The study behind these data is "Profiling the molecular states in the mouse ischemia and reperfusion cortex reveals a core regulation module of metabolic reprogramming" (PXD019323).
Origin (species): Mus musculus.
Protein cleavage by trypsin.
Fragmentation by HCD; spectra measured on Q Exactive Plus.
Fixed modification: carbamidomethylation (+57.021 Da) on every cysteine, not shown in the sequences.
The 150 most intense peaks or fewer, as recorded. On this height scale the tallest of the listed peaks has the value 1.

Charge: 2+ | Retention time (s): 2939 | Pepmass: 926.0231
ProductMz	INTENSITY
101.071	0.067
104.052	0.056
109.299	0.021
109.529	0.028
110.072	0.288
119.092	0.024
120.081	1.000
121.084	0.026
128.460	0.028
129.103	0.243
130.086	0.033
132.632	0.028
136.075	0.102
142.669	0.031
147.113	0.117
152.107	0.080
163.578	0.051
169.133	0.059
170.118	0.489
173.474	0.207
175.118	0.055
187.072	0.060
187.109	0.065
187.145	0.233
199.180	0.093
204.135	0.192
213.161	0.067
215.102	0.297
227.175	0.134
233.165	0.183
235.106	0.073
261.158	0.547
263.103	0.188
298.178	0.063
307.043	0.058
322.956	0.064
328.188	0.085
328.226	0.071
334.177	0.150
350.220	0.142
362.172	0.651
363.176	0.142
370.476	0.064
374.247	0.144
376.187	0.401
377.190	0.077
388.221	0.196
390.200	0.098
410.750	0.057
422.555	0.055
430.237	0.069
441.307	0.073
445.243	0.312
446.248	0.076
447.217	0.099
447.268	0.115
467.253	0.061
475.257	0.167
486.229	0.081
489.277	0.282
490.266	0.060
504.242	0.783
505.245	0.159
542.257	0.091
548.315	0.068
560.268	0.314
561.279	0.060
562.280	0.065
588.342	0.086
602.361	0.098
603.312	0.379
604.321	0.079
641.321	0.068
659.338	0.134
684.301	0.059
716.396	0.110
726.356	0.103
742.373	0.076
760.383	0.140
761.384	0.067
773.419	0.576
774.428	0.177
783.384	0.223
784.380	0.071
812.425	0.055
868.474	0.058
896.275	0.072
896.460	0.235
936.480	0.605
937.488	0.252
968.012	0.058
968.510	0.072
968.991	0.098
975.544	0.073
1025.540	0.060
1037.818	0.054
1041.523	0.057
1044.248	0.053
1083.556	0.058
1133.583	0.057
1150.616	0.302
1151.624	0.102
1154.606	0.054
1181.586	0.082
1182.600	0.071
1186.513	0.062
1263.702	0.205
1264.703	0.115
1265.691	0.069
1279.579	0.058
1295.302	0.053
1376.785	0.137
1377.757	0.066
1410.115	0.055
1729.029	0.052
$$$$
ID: VDFILLK(hib)YGLVGGEGGK
Match confidence: good
Mass error: +6.9 ppm; Explained intensity: 58%; Protein: Tenascin-R (Tnr, Q8BYI9)
Ions assigned: 120.081 (F immonium), 121.084 (F immonium 13C), 129.103 (y1-H2O), 130.086 (y1-NH3), 136.075 (Y immonium), 147.113 (y1), 187.072 (internal GE), 187.109 (a2), 199.180 (internal IL-CO), 204.135 (y2), 213.161 (internal LV), 215.102 (b2), 227.175 (internal IL), 235.106 (internal DF-CO), 261.158 (y3), 263.103 (internal DF), 328.226 (internal LK(hib)), 334.177 (a3), 362.172 (b3), 363.176 (b3 13C), 374.247 (internal FIL), 376.187 (internal DFI), 377.190 (internal DFI 13C), 390.200 (y4), 441.307 (internal LLK(hib)), 447.217 (y5), 475.257 (b4), 486.229 (y6-H2O), 504.242 (y6), 505.245 (y6 13C), 588.342 (b5), 603.312 (y7), 604.321 (y7 13C), 716.396 (y8), 773.419 (y9), 774.428 (y9 13C), 936.480 (y10), 937.488 (y10 13C), 1133.583 (y11-NH3), 1150.616 (y11), 1151.624 (y11 13C), 1263.702 (y12), 1264.703 (y12 13C), 1376.785 (y13)